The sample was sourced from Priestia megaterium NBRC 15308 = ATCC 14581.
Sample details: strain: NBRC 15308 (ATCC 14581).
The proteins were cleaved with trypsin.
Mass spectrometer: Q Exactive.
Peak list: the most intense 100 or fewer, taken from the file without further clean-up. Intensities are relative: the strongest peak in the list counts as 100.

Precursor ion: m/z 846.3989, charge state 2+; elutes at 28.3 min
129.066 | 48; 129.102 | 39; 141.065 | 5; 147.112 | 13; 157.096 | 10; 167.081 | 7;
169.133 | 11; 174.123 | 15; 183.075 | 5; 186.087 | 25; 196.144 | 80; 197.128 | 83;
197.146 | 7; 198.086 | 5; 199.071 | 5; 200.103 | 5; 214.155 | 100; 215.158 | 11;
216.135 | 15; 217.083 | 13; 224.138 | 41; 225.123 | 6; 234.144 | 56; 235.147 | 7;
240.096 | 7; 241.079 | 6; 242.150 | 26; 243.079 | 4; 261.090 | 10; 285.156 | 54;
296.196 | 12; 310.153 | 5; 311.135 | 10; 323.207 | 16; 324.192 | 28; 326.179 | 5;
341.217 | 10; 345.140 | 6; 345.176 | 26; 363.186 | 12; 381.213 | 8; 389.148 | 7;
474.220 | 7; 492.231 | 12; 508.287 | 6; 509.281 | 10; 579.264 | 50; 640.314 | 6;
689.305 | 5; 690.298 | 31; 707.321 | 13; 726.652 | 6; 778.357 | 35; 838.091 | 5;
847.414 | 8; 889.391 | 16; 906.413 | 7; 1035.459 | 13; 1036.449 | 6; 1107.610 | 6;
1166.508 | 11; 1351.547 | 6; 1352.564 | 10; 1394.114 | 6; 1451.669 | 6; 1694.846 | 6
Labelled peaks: y1 +K = 147.112; y2 +S = 234.144; y3 +E = 363.186; y4 +E = 492.231; y5 +S = 579.264; y6 +Q = 707.321; y7 +A = 778.357; y8 +Q = 906.413; y9 +E = 1035.459; y10 +M = 1166.508; b2 +QI = 242.150; b3 +V = 341.217; y1-H2O = 129.102; y2-H2O = 216.135; y3-H2O = 345.176; y4-H2O = 474.220; y6-H2O = 689.305; y6-NH3 = 690.298; y8-NH3 = 889.391; b2-H2O = 224.138; b2-NH3 = 225.123; b3-H2O = 323.207; b3-NH3 = 324.192; b4-NH3 = 381.213; b5-H2O = 508.287; b6-NH3 = 640.314; a2 = 214.155; VG internal = 157.096; GQ internal = 186.087; SE-H2O internal = 199.071; QA internal = 200.103; SE internal = 217.083; ME-H2O internal = 243.079; ME internal = 261.090; VGQ internal = 285.156; QSE internal = 345.140; QME internal = 389.148; a2 isotope = 215.158; y2 isotope = 235.147
Call: QIVGQMEQAQSEESK (almost certain)
Molecular formula: C68H114N20O28S; Calculated monoisotopic mass: 1690.7832 Da; Mass error: +0.0 ppm; Explained intensity: 67%; Bonds covered: 12 of 14; Measured neutral mass: 1690.783 Da